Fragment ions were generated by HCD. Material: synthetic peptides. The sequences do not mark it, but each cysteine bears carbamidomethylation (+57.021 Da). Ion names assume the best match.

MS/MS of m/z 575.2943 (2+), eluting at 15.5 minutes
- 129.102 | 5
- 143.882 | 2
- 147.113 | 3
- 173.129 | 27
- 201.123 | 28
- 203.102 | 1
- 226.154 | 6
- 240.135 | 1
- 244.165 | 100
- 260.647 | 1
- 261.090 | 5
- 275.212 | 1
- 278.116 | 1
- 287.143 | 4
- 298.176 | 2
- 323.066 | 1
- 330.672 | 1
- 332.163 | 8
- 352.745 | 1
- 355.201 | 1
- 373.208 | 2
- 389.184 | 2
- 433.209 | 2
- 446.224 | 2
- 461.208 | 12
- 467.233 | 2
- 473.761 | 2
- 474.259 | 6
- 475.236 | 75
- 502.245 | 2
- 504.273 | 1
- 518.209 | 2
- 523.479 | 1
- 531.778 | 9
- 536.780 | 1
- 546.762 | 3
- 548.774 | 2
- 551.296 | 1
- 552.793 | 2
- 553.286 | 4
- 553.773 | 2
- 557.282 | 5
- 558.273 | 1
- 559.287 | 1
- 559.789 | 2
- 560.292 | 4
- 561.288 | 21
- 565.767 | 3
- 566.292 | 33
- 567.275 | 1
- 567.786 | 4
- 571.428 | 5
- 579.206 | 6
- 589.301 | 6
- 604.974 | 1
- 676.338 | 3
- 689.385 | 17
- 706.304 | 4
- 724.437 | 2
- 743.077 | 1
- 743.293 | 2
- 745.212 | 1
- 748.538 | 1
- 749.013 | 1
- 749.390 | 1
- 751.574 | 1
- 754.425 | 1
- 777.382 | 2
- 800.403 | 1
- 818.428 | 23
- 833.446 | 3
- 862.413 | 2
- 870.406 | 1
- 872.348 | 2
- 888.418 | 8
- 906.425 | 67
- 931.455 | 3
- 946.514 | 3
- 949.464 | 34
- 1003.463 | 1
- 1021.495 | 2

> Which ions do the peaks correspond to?
y1 +K at 147.113; y2 +P at 244.165; y3 +E at 373.208; y4 +T at 474.259; y5 +S at 561.288; y6 +K at 689.385; y7 +E at 818.428; y8 +M at 949.464; y8++ at 475.236; y9++ +L at 531.778; b2 +SL at 201.123; b3 +M at 332.163; b4 +E at 461.208; b5 +K at 589.301; b6 +S at 676.338; b7 +T at 777.382; b8 +E at 906.425; b9++ +P at 502.245; y1-H2O at 129.102; y2-H2O at 226.154; y3-H2O at 355.201; y8-H2O at 931.455; b8-H2O at 888.418; a2 at 173.129; a4 at 433.209; a7 at 749.390; p-H2O++ at 566.292; int. ME at 261.090; int. MEK at 389.184; int. EKST at 446.224

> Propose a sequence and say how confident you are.
1. SLMEKSTEPK - 0.99

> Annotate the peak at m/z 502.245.
The signal at m/z 502.245 is annotated b9++: the first 9 residues (SLMEKSTEP), charge 2+.

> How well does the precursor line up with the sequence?
Theoretical m/z 575.2946; mass error -0.6 ppm.

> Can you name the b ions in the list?
b2, b3, b4, b5, b6, b7, b8 and b9.

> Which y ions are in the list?
y1, y2, y3, y4, y5, y6, y7, y8 and y9.